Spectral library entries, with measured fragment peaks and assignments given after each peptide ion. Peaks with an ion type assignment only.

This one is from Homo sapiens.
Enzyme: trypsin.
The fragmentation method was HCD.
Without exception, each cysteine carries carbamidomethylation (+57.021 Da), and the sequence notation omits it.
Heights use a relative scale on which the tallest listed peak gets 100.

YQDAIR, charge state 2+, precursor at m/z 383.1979
{136.0757, 100} (imm(Y))
{158.0928, 1} (y1-NH3)
{175.1189, 15} (y1)
{271.1798, 1} (y2-NH3)
{275.1027, 9} (b2-NH3)
{288.2031, 3} (y2)
{292.1290, 13} (b2)
{359.2399, 22} (y3)
{407.1580, 1} (b3)
{457.2413, 1} (y4-NH3)
{474.2671, 71} (y4)
{584.3183, 1} (y5-H2O)
{585.2988, 26} (y5-NH3)
{602.3265, 18} (y5)
Assignment confidence: 99%

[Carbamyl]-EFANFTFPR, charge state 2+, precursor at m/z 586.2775
{186.0871, 7} (AN internal)
{191.1173, 11} (FA-CO internal)
{219.1126, 8} (FA internal)
{231.1131, 8} (FT-H2O internal)
{234.1231, 4} (NF-CO internal)
{249.1226, 14} (FT internal)
{255.1444, 21} (y2-NH3)
{262.1179, 4} (NF internal)
{272.1708, 53} (y2)
{292.1267, 5} (a2)
{302.1133, 7} (b2-H2O)
{320.1230, 62} (b2)
{333.1540, 19} (FAN internal)
{391.1594, 18} (b3)
{419.2390, 39} (y3)
{520.2864, 56} (y4)
{652.2704, 8} (b5)
{667.3537, 53} (y5)
{764.3713, 15} (y6-NH3)
{781.3958, 100} (y6)
{835.4058, 17} (y7-NH3)
{852.4333, 76} (y7)
{999.5006, 50} (y8)
Assignment confidence: 99%

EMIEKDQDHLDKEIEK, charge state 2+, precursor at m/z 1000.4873
{102.0555, 9} (a1)
{129.1023, 21} (y1-H2O)
{147.1130, 7} (y1)
{233.0950, 8} (a2)
{258.1448, 13} (y2-H2O)
{261.0904, 21} (b2)
{276.1561, 13} (y2)
{356.1642, 4} (b3-H2O)
{374.1751, 7} (b3)
{389.2397, 16} (y3)
{503.2138, 4} (b4)
{518.2825, 9} (y4)
{646.3775, 25} (y5)
{728.3204, 4} (b6-H2O)
{746.3345, 16} (b6)
{749.3777, 11} (y12++)
{749.8801, 11} (y12++ iso1)
{761.4038, 12} (y6)
{797.8688, 9} (b13-NH3++)
{806.3760, 7} (b13++)
{806.8715, 8} (b13++ iso1)
{813.9014, 11} (y13++)
{862.9099, 14} (b14++)
{870.4386, 7} (y14++)
{870.9430, 11} (y14++ iso1)
{918.9269, 10} (b15-NH3++)
{927.4368, 10} (b15++)
{971.4180, 7} (b8-H2O)
{989.4210, 13} (b8)
{991.4843, 55} (precursor-H2O++)
{991.9828, 100} (precursor-NH3++)
{1011.5463, 21} (y8)
{1126.5671, 4} (y9)
{1239.5613, 7} (b10)
{1254.6318, 9} (y10)
{1354.6025, 13} (b11)
{1369.6530, 14} (y11)
{1497.7748, 4} (y12)
Assignment confidence: 99%

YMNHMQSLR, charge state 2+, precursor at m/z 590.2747
{104.0528, 9} (imm(M))
{110.0717, 43} (imm(H))
{136.0758, 69} (imm(Y))
{175.1190, 32} (y1)
{252.1100, 13} (NH internal)
{267.1162, 75} (a2)
{295.1109, 21} (b2)
{375.2351, 23} (y3)
{386.2007, 48} (y6++)
{409.1498, 10} (b3)
{434.7093, 18} (y7-NH3++)
{443.2215, 43} (y7++)
{500.2307, 15} (y8-NH3++)
{503.2935, 47} (y4)
{508.7422, 30} (y8++)
{581.7549, 35} (precursor-NH3++)
{634.3346, 100} (y5)
{771.3937, 64} (y6)
{885.4362, 91} (y7)
{1016.4761, 12} (y8)
Assignment confidence: 99%